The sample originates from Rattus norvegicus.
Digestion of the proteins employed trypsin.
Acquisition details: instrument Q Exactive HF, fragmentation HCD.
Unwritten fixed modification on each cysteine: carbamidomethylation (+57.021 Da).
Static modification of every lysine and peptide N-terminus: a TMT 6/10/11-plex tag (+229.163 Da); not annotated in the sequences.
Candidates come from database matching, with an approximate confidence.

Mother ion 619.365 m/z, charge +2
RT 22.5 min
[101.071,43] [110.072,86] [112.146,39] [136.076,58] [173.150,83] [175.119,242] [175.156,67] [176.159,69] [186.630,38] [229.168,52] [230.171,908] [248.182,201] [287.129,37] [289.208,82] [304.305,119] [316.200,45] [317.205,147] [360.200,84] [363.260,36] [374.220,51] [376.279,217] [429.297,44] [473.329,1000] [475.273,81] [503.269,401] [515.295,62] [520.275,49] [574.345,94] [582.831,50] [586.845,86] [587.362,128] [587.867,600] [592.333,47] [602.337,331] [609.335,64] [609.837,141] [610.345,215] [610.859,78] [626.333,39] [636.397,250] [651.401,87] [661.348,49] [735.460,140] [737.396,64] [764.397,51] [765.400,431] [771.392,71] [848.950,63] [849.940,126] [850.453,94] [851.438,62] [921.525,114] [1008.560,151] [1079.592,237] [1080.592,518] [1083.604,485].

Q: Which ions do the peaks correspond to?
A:
mz,ion
376.279,y_1
473.329,y_2
636.397,y_3
735.460,y_4
921.525,y_6
317.205,b_1
374.220,b_2
503.269,b_3
602.337,b_4
765.400,b_5
289.208,a_1
475.273,a_3
574.345,a_4
610.859,parent-NH3++
136.076,Y immonium
230.171,tag ion

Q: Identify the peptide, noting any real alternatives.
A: SGEVYPK [secure]

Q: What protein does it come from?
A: Galactose mutarotase (Galm, Q66HG4), residues 294 to 300.

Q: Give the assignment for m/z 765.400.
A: Peak m/z 765.400 -> b_5: the first 5 residues (SGEVY), charge 1+.

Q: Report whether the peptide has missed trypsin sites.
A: Zero missed sites.